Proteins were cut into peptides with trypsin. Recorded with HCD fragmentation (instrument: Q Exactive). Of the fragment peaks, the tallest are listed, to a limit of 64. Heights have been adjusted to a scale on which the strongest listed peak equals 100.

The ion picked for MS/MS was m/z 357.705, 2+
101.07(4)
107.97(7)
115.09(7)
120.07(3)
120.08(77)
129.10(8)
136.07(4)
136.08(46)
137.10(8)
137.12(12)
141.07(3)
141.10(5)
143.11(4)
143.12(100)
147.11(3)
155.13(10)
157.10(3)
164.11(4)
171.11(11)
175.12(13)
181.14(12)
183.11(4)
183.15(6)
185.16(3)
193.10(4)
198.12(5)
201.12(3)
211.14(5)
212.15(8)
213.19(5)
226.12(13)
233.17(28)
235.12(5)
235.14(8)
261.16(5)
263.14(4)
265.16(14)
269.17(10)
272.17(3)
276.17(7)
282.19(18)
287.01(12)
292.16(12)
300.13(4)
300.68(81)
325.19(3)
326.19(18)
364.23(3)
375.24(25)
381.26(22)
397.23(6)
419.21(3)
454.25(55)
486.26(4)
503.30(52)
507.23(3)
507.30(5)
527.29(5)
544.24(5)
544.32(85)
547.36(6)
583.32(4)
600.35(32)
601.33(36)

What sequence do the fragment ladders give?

Since the precursor at m/z 357.705 has charge 2+, its neutral mass is 713.395 Da.

y ions read from the C-terminal end; the starting point is water plus a proton (19.018):
y1 155.13: +136.11 = K(+8.01)
y2 212.15: +57.02 = G
y3 269.17: +57.02 = G
y4 326.19: +57.02 = G
y5 397.23: +71.04 = A
y6 454.25: +57.02 = G
y7 601.33: +147.08 = F
Spacing between the final y ion and MH+: 113.07 = L/I

The matching sequence is LFGAGGGK(+8.01), which has a calculated mass of 713.395 Da. The masses do not tell L from I, so that choice is not read from the ladders.

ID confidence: very high, 99%
Matched peaks:
imm(F) 120.08
y1-H2O+ 137.12
y1+ 155.13
y2+ 212.15
a2+ 233.17
b2+ 261.16
y3+ 269.17
y4+ 326.19
y5+ 397.23
y6+ 454.25
y7+ 601.33